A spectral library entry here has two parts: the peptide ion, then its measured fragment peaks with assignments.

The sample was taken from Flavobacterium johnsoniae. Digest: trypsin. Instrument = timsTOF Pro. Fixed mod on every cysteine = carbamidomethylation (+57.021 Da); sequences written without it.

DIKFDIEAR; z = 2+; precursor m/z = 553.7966
246.157=0.05 = y2
314.109=0.02
339.198=0.03 = b3-18
357.215=0.06 = b3
375.193=0.03 = y3
377.174=0.02
420.213=0.02
431.226=0.03 = b7^2
431.725=0.04
440.244=0.06
457.253=0.02
462.742=0.02
488.285=0.07 = y4
497.272=0.05
505.236=0.04
527.305=0.02
541.301=0.02
545.291=0.05 = precursor-17^2
545.790=0.06 = precursor-17^2 13C
582.297=0.02
603.308=0.42 = y5
620.306=0.02
633.318=0.05
732.339=0.03
748.331=0.03
750.376=1.00 = y6
752.397=0.02
861.446=0.04 = b7
867.460=0.05
878.472=0.43 = y7
894.419=0.02
896.485=0.02
923.478=0.03
972.460=0.02
979.529=0.04
991.570=0.11 = y8
993.434=0.02
1106.581=0.71
1209.632=0.02
1996.883=0.04
Match probability: 99%

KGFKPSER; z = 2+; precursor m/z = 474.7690
308.672=0.03 = y5^2
367.607=0.03
370.158=0.03
372.649=0.02
383.616=0.02
388.111=0.02
391.196=0.02 = y3
397.099=0.02
404.208=0.02
410.729=0.03
420.591=0.02
427.144=0.02
428.221=0.02
429.657=0.03
436.154=0.03
454.650=0.02
458.205=0.03
461.287=0.05 = b4
465.757=0.07 = precursor-18^2
466.254=0.09 = precursor-17^2
488.247=0.39 = y4
516.220=0.02
538.261=0.03
573.190=0.02
605.313=0.02
616.352=0.08 = y5
631.357=0.04
660.321=0.02
674.293=0.02
678.232=0.03
679.311=0.03
688.358=0.02
761.275=0.03
763.412=0.05 = y6
764.403=0.12
784.332=0.03
820.430=0.46 = y7
860.290=0.05
943.442=0.02
948.528=1.00 = precursor
Match probability: 99%

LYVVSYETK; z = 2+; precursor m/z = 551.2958
248.162=0.03 = y2
249.160=0.19 = a2
263.138=0.01 = YV internal
277.152=0.18 = b2
278.159=0.02
332.180=0.02
376.162=0.01
376.223=0.04 = b3
377.206=0.09 = y3
380.145=0.05 = SYE internal
479.213=0.04 = VSYE internal
495.237=0.02
518.265=0.02
522.274=0.02
540.267=0.11 = y4
544.244=0.04
562.248=0.05
562.325=0.01 = b5
564.252=0.02
578.291=0.02
580.264=0.03
592.291=0.02
608.272=0.02
627.298=0.58 = y5
651.336=0.02
661.323=0.02
708.366=0.04 = y6-18
714.350=0.02
719.368=0.02
726.368=0.78 = y6
807.426=0.09 = y7-18
825.438=1.00 = y7
844.485=0.03
899.451=0.02
902.454=0.02
972.564=0.05
988.499=0.31 = y8
1068.520=0.02
1083.554=0.05
1103.590=0.10
Match probability: 99%

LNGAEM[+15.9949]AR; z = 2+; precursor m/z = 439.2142
229.135=0.06
246.153=0.09 = y2
329.194=0.14
352.138=0.06
372.148=0.06 = NGAE internal
386.814=0.06
393.188=0.09 = y3
412.139=0.08
455.264=0.07
458.236=0.33
469.199=0.10
489.253=0.08
522.225=0.17 = y4
523.237=0.08
559.270=0.11
569.263=0.07
586.292=0.63 = y6-64
594.276=0.15
595.255=0.06
632.265=0.08 = b6
641.301=0.06
650.294=0.80 = y6
656.290=0.19
665.307=0.10
682.348=0.06
683.312=0.45
685.303=0.11
700.340=1.00
711.283=0.06
729.299=0.13
730.270=0.06
747.310=0.52 = y7-17
749.307=0.11
764.328=0.58 = y7
765.343=0.08
775.302=0.09
795.400=0.11
878.431=0.09
881.398=0.09
1321.550=0.15
Match probability: 99%

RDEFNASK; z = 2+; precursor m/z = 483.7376
331.648=0.03 = b5^2
344.158=0.03
373.795=0.05
384.190=0.04
401.178=0.16 = b3
405.221=0.03
409.171=0.03
411.673=0.04
415.673=0.03
421.163=0.03
427.703=0.03
437.713=0.03
440.218=0.07
441.724=0.05
447.797=0.14
470.245=0.03
474.736=0.13 = precursor-18^2
475.241=0.17
478.314=0.03
479.253=0.04
548.249=0.21 = b4
583.223=0.03
588.216=0.03
646.263=0.06
662.294=0.44 = b5
689.318=0.04
697.323=0.03
705.334=0.25 = a6
717.294=0.05
733.327=0.16 = b6
747.350=0.03
775.333=0.04
792.373=0.11 = a7
794.362=0.07
810.371=0.03 = y7
820.371=0.22 = b7
823.379=0.04
869.403=0.05
966.464=1.00 = precursor
1327.832=0.04
Match probability: 99%